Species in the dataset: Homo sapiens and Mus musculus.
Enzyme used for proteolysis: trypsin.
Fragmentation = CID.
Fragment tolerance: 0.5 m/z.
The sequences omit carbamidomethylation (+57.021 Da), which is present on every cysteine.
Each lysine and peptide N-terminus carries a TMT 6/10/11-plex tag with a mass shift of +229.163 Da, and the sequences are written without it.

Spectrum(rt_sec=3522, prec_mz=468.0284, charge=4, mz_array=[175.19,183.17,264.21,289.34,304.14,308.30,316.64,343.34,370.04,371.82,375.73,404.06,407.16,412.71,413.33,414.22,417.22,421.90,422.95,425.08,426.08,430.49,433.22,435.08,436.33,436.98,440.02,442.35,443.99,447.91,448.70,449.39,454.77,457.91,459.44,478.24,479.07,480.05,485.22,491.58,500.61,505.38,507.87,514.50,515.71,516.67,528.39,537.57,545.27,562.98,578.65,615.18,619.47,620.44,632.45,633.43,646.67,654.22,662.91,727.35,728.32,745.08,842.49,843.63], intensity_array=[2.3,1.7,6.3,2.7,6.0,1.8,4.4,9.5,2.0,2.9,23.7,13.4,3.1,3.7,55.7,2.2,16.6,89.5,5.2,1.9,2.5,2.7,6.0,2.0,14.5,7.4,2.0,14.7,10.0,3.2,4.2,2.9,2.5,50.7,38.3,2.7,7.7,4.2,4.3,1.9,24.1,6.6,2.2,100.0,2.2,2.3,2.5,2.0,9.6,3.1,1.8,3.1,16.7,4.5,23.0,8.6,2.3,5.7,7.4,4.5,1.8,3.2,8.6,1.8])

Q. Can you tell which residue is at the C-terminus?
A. R, that is, arginine.

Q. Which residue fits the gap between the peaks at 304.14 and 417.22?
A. A residue mass of 113.08, that of leucine or isoleucine (L/I), matches the observed gap of 113.08.

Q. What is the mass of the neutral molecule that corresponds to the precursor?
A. 1868.084 Da, obtained as 4 × (m/z − 1.00728).

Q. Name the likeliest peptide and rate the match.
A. LPHSLHIPLSQLER
Match confidence: confident, 99%
Lower-ranked matches: none in contention

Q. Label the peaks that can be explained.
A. 175.19 -> y1; 304.14 -> y2; 417.22 -> y3; 545.27 -> y4; 632.45 -> y5; 316.64 -> y5^2; 842.49 -> y7; 421.90 -> y7^2; 478.24 -> y8^2; 343.34 -> b1; 457.91 -> b6^2; 514.50 -> b7^2; 562.98 -> b8^2; 375.73 -> b8^3; 619.47 -> b9^2; 662.91 -> b10^2; 442.35 -> b10^3; 633.43 -> y5 isotope; 843.63 -> y7 isotope

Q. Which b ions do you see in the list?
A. b1, b6, b7, b8, b9 and b10.

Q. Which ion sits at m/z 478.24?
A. That peak, m/z 478.24, is y8^2: the last 8 residues (IPLSQLER), charge 2+.